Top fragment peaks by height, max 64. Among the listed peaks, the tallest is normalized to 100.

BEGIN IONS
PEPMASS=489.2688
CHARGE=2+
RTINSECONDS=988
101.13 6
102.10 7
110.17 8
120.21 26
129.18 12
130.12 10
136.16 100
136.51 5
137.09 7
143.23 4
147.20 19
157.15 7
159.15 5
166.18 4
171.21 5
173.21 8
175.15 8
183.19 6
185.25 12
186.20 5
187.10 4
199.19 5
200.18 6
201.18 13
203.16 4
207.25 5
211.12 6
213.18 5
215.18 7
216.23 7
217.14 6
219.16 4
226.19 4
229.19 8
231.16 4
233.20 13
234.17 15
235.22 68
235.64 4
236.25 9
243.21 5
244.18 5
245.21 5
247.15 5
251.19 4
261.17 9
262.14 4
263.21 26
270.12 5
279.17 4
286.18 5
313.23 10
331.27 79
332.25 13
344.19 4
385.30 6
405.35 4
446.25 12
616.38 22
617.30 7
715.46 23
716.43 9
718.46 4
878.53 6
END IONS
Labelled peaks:
mz,ion
129.18,y1-H2O
136.16,imm Y
147.20,y1
216.23,y2-H2O
234.17,y2
235.22,a2
263.21,b2
313.23,y3-H2O
331.27,y3
344.19,b3-H2O
446.25,y4
616.38,y6
617.30,y6 M+1
715.46,y7
716.43,y7 M+1
878.53,y8
Interpretation: VYVGIDPSK
Probability correct: 99%
Modified residues: none | Bond coverage: 7 of 8 | From protein: 60S ribosomal protein L26 (408515, A0A7M7GR91) | Protein positions: 95-103 | Specificity: one end was not made by the enzyme | Order not fixed by the main ion series: G4-I5

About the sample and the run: Sample species: Apis mellifera. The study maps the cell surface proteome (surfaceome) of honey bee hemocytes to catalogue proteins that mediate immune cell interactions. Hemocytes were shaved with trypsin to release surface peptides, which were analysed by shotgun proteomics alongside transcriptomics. The sample: material: hemocytes; extract: cell-surface tryptic shaving peptides. The digest was prepared with trypsin. Spectra from Orbitrap Exploris 240, fragmentation method HCD. Fragment masses are of low resolution, good to about 0.5 m/z.